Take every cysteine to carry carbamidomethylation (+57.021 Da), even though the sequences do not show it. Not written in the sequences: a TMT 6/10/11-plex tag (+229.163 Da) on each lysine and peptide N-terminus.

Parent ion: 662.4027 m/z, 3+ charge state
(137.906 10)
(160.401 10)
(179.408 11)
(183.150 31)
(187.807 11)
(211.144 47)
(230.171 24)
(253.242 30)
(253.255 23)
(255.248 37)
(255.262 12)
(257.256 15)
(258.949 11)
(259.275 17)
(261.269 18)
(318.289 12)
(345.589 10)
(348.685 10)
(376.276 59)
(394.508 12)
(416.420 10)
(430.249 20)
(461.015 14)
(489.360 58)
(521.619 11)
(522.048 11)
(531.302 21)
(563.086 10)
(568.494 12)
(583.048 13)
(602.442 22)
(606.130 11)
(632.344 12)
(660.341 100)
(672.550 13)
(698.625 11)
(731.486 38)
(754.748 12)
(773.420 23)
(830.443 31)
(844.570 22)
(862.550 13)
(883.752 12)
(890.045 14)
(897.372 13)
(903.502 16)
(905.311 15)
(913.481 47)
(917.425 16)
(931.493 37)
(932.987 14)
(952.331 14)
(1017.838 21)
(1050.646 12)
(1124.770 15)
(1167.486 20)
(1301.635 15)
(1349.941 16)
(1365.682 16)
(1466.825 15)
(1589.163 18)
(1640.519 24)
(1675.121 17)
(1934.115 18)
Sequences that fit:
#1 EATEIGTPLIELLK (prob. 0.99)
Modified residues: only the fixed ones; Chemical formula: C85[13C]8H159N17[15N]2O27; Calculated monoisotopic mass: 1984.1862 Da; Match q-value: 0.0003; Protein's organism: Mytilus galloprovincialis
Peaks accounted for: 230.171: whole tag; 376.276: y1+; 430.249: b2+; 489.360: y2+; 531.302: b3+; 602.442: y3+; 632.344: a4+; 660.341: b4+; 731.486: y4+; 773.420: b5+; 830.443: b6+; 844.570: y5+; 903.502: a7+; 913.481: b7-H2O+; 931.493: b7+

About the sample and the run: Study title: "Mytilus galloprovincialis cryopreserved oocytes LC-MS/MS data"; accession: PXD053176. Organism: Mytilus galloprovincialis. Experimental condition: material: oocytes; multiplexed conditions: seawater control, DMSO 1.5 M, ethylene glycol 1.5 M, each cryoprotectant with flash freezing or monitored slow freezing; fraction: 4. The protease here was trypsin. These spectra were measured on LTQ Orbitrap Elite.